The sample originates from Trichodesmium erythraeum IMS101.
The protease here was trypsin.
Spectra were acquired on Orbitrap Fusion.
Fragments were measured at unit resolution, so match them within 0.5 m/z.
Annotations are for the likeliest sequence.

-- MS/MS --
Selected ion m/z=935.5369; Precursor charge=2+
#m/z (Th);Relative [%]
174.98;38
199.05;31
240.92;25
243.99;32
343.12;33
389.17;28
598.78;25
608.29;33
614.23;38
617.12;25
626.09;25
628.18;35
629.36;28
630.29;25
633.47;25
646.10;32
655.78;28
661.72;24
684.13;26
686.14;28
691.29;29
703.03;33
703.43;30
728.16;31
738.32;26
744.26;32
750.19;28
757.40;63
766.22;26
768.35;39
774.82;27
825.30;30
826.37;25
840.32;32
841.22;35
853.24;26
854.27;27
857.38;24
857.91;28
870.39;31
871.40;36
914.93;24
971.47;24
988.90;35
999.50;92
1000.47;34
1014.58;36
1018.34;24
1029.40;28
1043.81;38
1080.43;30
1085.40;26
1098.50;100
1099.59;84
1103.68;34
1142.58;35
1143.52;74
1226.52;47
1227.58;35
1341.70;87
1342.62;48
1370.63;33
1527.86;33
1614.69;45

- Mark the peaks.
  y1 +R at 174.98, y5 at 629.36, y6 +Q at 757.40, y7 +L at 870.39, y8 +E at 999.50, y9 +V at 1098.50, y10 +K at 1226.52, y11 +D at 1341.70, y13 +SV at 1527.86, y14 +S at 1614.69, y15²⁺ +V at 857.91, b4 at 343.12, b9 at 871.40, b13 at 1370.63, b7-H2O at 626.09, y9 isotope at 1099.59, y10 isotope at 1227.58, y11 isotope at 1342.62

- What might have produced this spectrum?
  GVVSSVDKVELQELVIR 0.99

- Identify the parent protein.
  Ribonuclease J (rnj, Q118P1), residues 493 to 509.